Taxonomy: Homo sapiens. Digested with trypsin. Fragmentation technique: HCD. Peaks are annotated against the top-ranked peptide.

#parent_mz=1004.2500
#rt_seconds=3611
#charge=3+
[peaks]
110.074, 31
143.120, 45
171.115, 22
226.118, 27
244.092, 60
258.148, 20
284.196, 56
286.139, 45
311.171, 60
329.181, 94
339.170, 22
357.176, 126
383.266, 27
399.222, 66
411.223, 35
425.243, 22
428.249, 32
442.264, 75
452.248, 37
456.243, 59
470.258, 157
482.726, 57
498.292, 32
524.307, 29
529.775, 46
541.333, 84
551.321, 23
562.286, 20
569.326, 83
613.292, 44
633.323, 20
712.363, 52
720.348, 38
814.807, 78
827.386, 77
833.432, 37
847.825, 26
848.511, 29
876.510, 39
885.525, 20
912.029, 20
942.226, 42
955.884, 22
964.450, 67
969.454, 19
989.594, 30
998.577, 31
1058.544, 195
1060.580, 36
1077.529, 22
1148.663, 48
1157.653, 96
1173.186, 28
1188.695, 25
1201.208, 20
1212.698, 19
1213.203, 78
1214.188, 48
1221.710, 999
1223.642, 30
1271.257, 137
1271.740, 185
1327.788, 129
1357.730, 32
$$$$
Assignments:
| m/z | ion |
|---|---|
| 1221.710 | y23²⁺ |
| 470.258 | b5 |
| 1271.257 | y24²⁺ |
| 1327.788 | y25²⁺ |
| 357.176 | b4 |
| 329.181 | a4 |
| 541.333 | a6 |
| 569.326 | b6 |
| 1213.203 | y23-NH3²⁺ |
| 442.264 | a5 |
| 399.222 | internal DGIL |
| 311.171 | internal VPGG |
| 244.092 | b3 |
| 284.196 | internal GIL |
| 286.139 | internal DGI |
| 942.226 | y27³⁺ |
| 876.510 | y7 |
| 452.248 | b5-H2O |
| 998.577 | p-NH3³⁺ |
| 989.594 | y8 |
| 1173.186 | y22²⁺ |
| 383.266 | internal GILV |
| 1188.695 | y10 |
| 551.321 | b6-H2O |
| 171.115 | internal GI |
| 339.170 | b4-H2O |
| 912.029 | b19²⁺ |
| 1212.698 | y23-H2O²⁺ |
Leading candidate: ADGILVPGGFGIRGTLGKLQAISWARTKK, probable, 90%
Modifications: none
Chemical formula: C137H228N40O36
Error: +1.4 ppm
From protein: CTP synthase 2 (CTPS2, Q9NRF8)
Residues: 364-392
Species: Homo sapiens
Observed mass: 3009.728 Da
Residues whose order the peaks leave open: A1-D2, G8-L19, Q20-A21, S23-K29